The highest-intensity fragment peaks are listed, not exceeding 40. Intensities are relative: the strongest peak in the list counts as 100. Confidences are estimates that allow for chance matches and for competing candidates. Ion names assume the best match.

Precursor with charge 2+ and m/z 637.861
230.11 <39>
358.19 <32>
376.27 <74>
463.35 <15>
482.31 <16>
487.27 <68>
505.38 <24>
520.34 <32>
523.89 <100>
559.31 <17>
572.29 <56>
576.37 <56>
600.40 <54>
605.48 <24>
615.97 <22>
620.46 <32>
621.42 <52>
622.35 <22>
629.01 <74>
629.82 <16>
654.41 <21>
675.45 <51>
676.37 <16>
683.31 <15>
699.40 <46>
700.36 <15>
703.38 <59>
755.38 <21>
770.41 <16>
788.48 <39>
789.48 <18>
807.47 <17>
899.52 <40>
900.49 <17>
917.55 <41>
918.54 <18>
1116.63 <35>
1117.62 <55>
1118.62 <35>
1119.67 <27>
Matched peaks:
| m/z | ion |
|---|---|
| 376.27 | y1+ |
| 463.35 | y2+ |
| 520.34 | y3+ |
| 621.42 | y4+ |
| 807.47 | y6+ |
| 523.89 | y9++ |
| 654.41 | b7+ |
| 755.38 | b8+ |
| 899.52 | b10+ |
| 358.19 | y1-H2O+ |
| 629.01 | precursor-H2O++ |
| 622.35 | y4+ isotope |
| 900.49 | b10+ isotope |
Ranked matches:
* LDPAASVTGSK[TMT6plex], probability 99%
Chemical formula: C52[13C]4H96N13[15N]O19; Theoretical neutral mass: 1273.7081 Da; Share of listed intensity explained: 36%; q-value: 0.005; Protein match: Proliferation marker protein Ki-67 (MKI67, P46013); Neutral mass: 1273.707 Da

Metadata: Sample origin: Homo sapiens. The peptides result from digestion with trypsin. The peptide ions were fragmented by CID; the mass spectrometer was Orbitrap Fusion. Fragment m/z values are accurate only to about 0.5.